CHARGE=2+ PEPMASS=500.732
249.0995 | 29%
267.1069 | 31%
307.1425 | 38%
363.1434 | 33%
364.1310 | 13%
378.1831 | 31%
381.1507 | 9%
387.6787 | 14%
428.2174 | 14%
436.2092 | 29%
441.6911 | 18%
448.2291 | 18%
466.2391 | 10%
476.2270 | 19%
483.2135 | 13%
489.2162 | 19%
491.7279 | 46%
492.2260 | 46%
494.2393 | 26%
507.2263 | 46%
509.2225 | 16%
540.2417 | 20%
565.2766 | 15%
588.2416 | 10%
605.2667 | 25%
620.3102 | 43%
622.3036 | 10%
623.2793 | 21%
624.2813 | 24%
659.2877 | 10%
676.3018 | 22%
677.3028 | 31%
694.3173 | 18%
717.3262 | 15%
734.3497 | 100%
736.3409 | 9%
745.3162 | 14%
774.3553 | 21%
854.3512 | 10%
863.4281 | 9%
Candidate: not identified
Observed mass: 999.449 Da

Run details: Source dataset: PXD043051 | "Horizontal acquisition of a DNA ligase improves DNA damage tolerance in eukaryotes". The sample was obtained from Adineta vaga. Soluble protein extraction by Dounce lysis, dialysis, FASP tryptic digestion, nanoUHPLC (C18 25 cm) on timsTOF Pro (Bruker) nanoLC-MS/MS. Recorded for this sample: material: whole animal soluble protein extract. Digest: trypsin. The measurements were made on timsTOF Pro.